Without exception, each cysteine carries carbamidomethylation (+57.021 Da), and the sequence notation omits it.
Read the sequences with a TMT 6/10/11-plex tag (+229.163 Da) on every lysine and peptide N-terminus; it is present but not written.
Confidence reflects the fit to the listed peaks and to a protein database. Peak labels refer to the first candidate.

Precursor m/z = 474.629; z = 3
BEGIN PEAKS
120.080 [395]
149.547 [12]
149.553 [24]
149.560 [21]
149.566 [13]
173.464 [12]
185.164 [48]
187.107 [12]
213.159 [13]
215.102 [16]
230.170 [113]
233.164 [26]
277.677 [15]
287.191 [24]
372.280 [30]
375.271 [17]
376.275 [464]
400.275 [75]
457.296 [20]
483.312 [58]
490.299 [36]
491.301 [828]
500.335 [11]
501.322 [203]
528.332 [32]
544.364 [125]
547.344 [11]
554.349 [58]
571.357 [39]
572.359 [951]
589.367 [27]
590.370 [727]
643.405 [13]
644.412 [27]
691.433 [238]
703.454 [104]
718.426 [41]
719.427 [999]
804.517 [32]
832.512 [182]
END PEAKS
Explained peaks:
| m/z | ion |
|---|---|
| 376.275 | y1 |
| 491.301 | y2 |
| 590.370 | y3 |
| 703.454 | y4 |
| 287.191 | b1 |
| 400.275 | b2 |
| 501.322 | b3 |
| 572.359 | b4 |
| 719.427 | b5 |
| 832.512 | b6 |
| 483.312 | b3-H2O |
| 554.349 | b4-H2O |
| 372.280 | a2 |
| 544.364 | a4 |
| 691.433 | a5 |
| 804.517 | a6 |
| 185.164 | internal IV-CO |
| 187.107 | internal VD-CO |
| 213.159 | internal IV |
| 215.102 | internal VD |
| 120.080 | imm(F) |
| 230.170 | intact tag |
Best match: GITAFIVDK (prob. 99%)
PTMs: only the fixed ones | Calculated mass: 1420.8695 Da | Matched intensity: 93% | Taxon: Chaetomium thermophilum | Neutral mass: 1420.865 Da

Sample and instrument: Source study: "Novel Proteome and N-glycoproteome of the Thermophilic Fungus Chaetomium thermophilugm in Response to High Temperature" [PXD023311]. Sample from Thermochaetoides thermophila. Sample conditions: strain: CGMCC 3.17990; material: mycelium; medium: CCM medium; time: 3 days growth; temperature: 30, 50 and 55 °C mixed in one TMT set; fraction: 16. Digestion was done with trypsin. Mass spectrometer: Q Exactive Plus. Fragmentation method: HCD.